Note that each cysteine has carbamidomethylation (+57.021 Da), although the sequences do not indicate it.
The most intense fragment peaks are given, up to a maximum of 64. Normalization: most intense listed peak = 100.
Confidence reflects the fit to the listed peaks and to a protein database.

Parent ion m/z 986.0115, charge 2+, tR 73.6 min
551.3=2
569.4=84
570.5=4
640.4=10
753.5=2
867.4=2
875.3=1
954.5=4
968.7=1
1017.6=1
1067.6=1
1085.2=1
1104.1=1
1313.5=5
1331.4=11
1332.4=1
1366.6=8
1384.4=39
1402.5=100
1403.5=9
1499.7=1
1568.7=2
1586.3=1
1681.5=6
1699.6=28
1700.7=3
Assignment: GGSSSASAAEVISNLAPSIPR
Confidence in the match: high
Mods: none | Elemental formula: C82H139N25O31 | Theoretical neutral mass: 1970.0069 Da | Precursor mass error: +0.8 ppm | Intensity explained: 84% | Backbone bonds with an ion: 8 of 20 | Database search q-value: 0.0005 | Protein: Major ampullate spidroin 3B variant 1 (MaSp3B1, A0A8X6QY90) | Taxon: Nephila pilipes | Specificity: one end was not made by the enzyme | Order taken from the database: G1-A8, A9-I12, S18-I19, P20-R21
Assigned peaks: y5 at 569.4 | y6 at 640.4 | y7 at 753.5 | y8 at 867.4 | y9 at 954.5 | y13 at 1366.6 | b15 at 1331.4 | b16 at 1402.5 | b17 at 1499.7 | b19 at 1699.6 | y5-H2O at 551.3 | b15-H2O at 1313.5 | b18-H2O at 1568.7 | y5 isotope at 570.5 | b15 isotope at 1332.4 | b16 isotope at 1403.5 | b19 isotope at 1700.7

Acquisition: The sample was obtained from Nephila pilipes. Recorded for this sample: material: dragline silk. Digestion: trypsin. Mass spectrometer: LTQ Orbitrap. Fragment m/z values are accurate only to about 0.5.